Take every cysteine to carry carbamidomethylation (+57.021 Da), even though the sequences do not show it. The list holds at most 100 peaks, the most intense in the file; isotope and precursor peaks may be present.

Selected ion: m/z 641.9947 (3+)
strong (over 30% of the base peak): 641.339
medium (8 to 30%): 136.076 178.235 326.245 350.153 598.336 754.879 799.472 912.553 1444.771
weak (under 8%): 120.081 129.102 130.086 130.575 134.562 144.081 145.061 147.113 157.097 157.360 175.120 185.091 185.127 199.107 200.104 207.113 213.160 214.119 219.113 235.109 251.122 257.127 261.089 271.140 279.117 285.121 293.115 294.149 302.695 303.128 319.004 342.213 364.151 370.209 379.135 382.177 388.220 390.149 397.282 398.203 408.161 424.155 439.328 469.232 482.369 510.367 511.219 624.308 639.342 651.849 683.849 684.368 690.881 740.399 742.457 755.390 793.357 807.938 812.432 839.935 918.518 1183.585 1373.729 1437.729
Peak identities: 147.11 -> y1 | 294.15 -> y2 | 683.85 -> y11++ | 1437.73 -> y12 | 754.88 -> y13++ | 839.94 -> y15++ | 145.06 -> b2 | 303.13 -> b4 | 129.10 -> y1-H2O | 130.09 -> y1-NH3 | 651.85 -> y11-CH4SO++ | 1373.73 -> y12-CH4SO | 1444.77 -> y13-CH4SO | 807.94 -> y15-CH4SO++ | 285.12 -> b4-H2O | 398.20 -> b5-H2O | 469.23 -> b6-H2O
Best candidate: SGTGIAAMSVM[Oxidation]RPELIM[Oxidation]K
ID confidence: toss-up
Close rivals: SGTGIAAM[Oxidation]SVMRPELIM[Oxidation]K (long shot)
The doubt is over which residue is modified.
Neutral mass: 1922.962 Da

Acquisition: Species in the dataset: Spodoptera frugiperda and Trichoplusia ni. Experimental condition: strain: High Five; material: cells; extract: tryptic peptides, high pH reversed-phase prefractionated; method: MaxQuant Andromeda peak list, HCD FTMS. Digest: trypsin. Fragments with a clear isotope pattern were recalculated as singly charged ions.